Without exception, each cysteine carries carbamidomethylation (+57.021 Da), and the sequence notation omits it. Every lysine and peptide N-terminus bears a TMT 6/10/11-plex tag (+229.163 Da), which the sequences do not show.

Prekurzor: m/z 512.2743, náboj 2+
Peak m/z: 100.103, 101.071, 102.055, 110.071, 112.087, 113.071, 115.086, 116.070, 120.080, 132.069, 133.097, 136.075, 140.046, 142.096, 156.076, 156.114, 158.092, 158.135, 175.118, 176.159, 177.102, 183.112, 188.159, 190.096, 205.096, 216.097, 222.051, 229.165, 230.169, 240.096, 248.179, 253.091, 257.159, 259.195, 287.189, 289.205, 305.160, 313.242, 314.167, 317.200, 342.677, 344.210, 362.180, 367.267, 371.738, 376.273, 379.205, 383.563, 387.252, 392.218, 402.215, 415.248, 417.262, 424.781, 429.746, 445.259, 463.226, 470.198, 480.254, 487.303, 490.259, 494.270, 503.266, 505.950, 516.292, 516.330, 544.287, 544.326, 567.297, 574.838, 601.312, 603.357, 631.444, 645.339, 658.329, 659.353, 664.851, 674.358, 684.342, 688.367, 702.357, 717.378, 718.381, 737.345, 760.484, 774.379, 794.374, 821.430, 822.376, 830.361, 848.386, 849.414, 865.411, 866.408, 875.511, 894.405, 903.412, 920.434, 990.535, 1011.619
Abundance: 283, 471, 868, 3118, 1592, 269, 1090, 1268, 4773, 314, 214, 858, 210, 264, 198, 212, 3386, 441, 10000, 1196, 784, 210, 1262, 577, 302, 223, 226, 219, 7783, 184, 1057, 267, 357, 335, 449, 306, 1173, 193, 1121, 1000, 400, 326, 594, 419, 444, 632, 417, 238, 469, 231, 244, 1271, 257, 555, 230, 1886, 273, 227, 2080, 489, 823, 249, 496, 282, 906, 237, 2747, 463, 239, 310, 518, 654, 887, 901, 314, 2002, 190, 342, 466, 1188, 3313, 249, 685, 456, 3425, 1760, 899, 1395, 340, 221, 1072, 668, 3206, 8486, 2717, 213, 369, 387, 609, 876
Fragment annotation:
y_1: 175.118
whole tag: 230.169
F immonium: 120.080
y_1-NH3: 158.092
b_6: 702.357
b_4: 544.287
y_4: 480.254
R-NH3 immonium: 112.087
a_7: 821.430
b_3: 415.248
y_2-NH3: 305.160
a_4: 516.292
b_5: 645.339
E immonium: 102.055
b_7: 849.414
y_3-NH3: 362.180
p-H2O++: 503.266
a_3: 387.252
b_6-H2O: 684.342
y_7: 737.345
b_1: 287.189
y_3: 379.205
a_6: 674.358
a_1: 259.195
b_2: 344.210
y_4-NH3: 463.226
Assignment: GGAETGFR [0.99]
Theoretical neutral mass: 1022.5348 Da | Mass error: -0.7 ppm | Matched intensity: 45% | Organism: Nematostella vectensis | Neutral mass: 1022.534 Da

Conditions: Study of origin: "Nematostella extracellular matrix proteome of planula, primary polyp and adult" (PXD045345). The sample was prepared from Nematostella vectensis. The sample: material: decellularized mesoglea (extracellular matrix). Digested with trypsin. MS used: Q Exactive.